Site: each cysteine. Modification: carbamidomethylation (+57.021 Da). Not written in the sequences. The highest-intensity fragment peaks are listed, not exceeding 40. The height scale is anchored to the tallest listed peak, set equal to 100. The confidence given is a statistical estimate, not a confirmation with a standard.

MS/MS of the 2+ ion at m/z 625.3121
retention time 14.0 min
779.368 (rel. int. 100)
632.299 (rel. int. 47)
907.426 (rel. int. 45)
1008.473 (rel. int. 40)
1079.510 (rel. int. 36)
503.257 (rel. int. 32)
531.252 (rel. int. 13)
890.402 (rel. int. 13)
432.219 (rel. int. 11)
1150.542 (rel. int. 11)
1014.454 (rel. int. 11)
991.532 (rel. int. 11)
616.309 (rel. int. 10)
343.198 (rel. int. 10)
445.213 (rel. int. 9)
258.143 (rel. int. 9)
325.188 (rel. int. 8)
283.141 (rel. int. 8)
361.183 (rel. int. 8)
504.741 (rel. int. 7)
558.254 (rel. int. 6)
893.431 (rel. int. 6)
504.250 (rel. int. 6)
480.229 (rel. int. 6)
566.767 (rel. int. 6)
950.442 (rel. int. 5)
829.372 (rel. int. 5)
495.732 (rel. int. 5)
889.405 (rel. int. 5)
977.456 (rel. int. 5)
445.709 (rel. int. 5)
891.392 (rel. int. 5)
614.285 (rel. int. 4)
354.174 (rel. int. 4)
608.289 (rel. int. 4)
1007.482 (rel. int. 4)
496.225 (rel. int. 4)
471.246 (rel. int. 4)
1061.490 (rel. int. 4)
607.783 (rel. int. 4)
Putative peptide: VAATQFEAADAR
Certainty: 99%
Alternatives: none
Modifications: none
Calculated mass: 1248.6099 Da
Precursor error: -0.2 ppm
Cleavages seen: 9 of 11
Measured neutral mass: 1248.610 Da
Order taken from the database: D10-R12
Labelled peaks: y7 (779.368), y6 (632.299), y8 (907.426), y9 (1008.473), y10 (1079.510), y5 (503.257), y10-H2O++ (531.252), y8-NH3 (890.402), y4 (432.219), y11 (1150.542), precursor-H2O++ (616.309), b4 (343.198), y8-H2O++ (445.213), b4-H2O (325.188), y3 (361.183), y9++ (504.741), y11-H2O++ (566.767), y9-H2O++ (495.732), y6-H2O (614.285), y9-NH3++ (496.225), y10-H2O (1061.490)

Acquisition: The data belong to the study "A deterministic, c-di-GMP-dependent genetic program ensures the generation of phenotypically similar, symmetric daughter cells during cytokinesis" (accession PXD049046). Sample species: Myxococcus xanthus. Sample details: material: cells; treatment: biotin 100 µM and cephalexin 35 µg/ml; time: 4 h; medium: 1% CTT liquid medium; extract: streptavidin enrichment of biotinylated proteins, on-bead tryptic digest. Protease: trypsin. The peptide ions were fragmented by HCD; the mass spectrometer was Orbitrap Exploris 480.